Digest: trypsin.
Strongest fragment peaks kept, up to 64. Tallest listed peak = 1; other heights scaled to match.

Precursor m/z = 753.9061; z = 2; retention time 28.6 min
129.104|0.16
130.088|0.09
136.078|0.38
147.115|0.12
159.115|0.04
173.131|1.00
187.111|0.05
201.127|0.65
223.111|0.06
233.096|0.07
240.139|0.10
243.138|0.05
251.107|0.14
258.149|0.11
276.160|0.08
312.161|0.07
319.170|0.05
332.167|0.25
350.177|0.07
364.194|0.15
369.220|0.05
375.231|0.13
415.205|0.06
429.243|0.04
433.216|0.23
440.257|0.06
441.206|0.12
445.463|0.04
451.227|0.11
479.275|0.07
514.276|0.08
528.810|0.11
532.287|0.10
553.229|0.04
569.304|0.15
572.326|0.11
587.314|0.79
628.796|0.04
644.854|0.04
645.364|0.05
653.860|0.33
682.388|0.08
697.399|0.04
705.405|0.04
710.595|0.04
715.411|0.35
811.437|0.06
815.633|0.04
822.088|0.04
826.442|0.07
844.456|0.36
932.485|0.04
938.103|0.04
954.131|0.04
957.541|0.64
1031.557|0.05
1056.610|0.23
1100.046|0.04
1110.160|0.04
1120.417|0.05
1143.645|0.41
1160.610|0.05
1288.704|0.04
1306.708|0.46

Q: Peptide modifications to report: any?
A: No modification to report.

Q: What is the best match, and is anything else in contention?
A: TVYSVLEKPDVEK
Confidence: secure

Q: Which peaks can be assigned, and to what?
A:
- y1, 147.115
- y2, 276.160
- y3, 375.231
- y5, 587.314
- y6, 715.411
- y7, 844.456
- y8, 957.541
- y8^2+, 479.275
- y9, 1056.610
- y9^2+, 528.810
- y10, 1143.645
- y10^2+, 572.326
- y11, 1306.708
- y11^2+, 653.860
- b2, 201.127
- b3, 364.194
- b4, 451.227
- y1-18, 129.104
- y1-17, 130.088
- y2-18, 258.149
- y5-18, 569.304
- y6-18, 697.399
- y7-18, 826.442
- y11-18, 1288.704
- y11-18^2+, 644.854
- b4-18, 433.216
- b5-18, 532.287
- a2, 173.131
- internal SV-28, 159.115
- internal SV, 187.111
- internal YS-28, 223.111
- internal YS-18, 233.096
- internal LE, 243.138
- internal YS, 251.107
- internal PDV, 312.161
- internal VYS-18, 332.167
- internal VYS, 350.177
- internal SVLE, 429.243
- internal KPDV, 440.257
- internal PDVE, 441.206
- immonium Y, 136.078

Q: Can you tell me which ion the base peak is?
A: The annotation at m/z 173.131 is a2, which stands for the first 2 residues (TV), charge 1+, minus CO.

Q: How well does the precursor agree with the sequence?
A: Using the theoretical m/z of 753.9061, one obtains an error of -0.1 ppm.

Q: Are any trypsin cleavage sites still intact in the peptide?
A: No, none.